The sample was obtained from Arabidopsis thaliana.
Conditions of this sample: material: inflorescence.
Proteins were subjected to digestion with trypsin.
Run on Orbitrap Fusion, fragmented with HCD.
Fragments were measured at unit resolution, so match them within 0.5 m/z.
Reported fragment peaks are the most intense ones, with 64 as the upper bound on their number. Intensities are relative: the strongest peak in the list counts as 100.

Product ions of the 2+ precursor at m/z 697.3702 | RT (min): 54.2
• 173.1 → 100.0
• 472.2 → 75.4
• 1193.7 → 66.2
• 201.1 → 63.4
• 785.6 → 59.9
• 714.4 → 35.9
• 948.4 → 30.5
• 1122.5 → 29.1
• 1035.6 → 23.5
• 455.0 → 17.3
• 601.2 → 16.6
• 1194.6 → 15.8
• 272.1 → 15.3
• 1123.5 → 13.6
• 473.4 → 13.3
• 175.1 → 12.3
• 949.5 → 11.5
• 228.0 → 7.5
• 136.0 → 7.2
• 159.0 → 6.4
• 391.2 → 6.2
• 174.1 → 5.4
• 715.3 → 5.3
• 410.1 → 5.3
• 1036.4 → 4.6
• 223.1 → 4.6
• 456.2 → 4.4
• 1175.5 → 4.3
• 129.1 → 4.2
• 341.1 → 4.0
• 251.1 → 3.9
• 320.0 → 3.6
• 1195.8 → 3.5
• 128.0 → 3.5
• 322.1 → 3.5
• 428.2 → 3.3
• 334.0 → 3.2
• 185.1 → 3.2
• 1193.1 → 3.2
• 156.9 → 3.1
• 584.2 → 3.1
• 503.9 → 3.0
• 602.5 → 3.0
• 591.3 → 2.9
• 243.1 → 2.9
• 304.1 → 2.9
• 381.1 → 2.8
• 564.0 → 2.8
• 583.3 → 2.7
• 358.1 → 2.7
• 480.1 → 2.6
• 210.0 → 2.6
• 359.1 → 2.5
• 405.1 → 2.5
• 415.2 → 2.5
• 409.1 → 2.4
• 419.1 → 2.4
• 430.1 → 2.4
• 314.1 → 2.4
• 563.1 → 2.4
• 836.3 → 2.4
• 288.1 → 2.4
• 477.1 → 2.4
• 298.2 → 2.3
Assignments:
imm Y 136.0
a2+ 173.1
y1+ 175.1
b2+ 201.1
y2+ 288.1
b3+ 314.1
b8+ 1035.6
y9+ 1193.7
y9+ isotope 1194.6
Ranked matches: {"EAIKC[Carbamidomethyl]YRNALR": 0.75}
Precursor neutral mass: 1392.726 Da